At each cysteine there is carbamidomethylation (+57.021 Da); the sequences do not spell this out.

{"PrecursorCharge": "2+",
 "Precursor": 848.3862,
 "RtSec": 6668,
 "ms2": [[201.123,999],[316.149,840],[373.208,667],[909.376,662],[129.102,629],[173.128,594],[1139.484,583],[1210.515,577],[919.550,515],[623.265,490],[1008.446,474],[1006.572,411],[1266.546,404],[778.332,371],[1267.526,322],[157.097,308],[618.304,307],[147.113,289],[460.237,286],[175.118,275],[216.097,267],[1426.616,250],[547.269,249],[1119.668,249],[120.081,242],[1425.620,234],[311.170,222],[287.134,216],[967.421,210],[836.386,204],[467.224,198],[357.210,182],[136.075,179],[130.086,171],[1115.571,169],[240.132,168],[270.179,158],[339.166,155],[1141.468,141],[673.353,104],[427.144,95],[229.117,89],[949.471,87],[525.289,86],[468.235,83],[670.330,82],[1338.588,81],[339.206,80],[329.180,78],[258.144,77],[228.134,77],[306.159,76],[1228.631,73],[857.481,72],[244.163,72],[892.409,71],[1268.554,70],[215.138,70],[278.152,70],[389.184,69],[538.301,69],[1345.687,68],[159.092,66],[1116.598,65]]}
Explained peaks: 129.102 a2, 130.086 y1-NH3, 147.113 y1, 157.097 b2, 173.128 int. LS-CO, 201.123 int. LS, 216.097 int. SQ, 258.144 y2-H2O, 270.179 b3, 287.134 int. SQA, 311.170 int. LSQ-H2O, 329.180 int. LSQ, 339.206 b4-H2O, 357.210 b4, 373.208 y3, 460.237 y4, 538.301 b6-H2O, 547.269 y5, 618.304 y6, 670.330 b7-NH3, 778.332 y7, 909.376 y8, 1008.446 y9, 1139.484 y10, 1210.515 y11, 1338.588 y12, 1425.620 y13, 1426.616 y13+i
Suggested sequence: GVLSQAMVMCASSPEK picked at isotope +1
Estimated confidence: medium, 75%
Not ruled out: GVLSQ(deam)AMVMCASSPEK (very low, 15%)
The 1 Da shift has two readings: isotope or deamidation.
From protein: Aminoacyl tRNA synthase complex-interacting multifunctional protein 1 (AIMP1, Q12904); Location: 220-235

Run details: The sample was prepared from Homo sapiens. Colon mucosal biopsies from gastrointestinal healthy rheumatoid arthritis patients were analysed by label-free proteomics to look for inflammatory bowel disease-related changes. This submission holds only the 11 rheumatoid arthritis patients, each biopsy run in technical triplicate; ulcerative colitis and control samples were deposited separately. The sample: material: colon mucosa biopsy; clinical group: rheumatoid arthritis, gastrointestinal healthy; method: label-free LC-MS/MS, Q Exactive Plus, positive DDA. Proteins were digested with trypsin. The fragments were produced by HCD.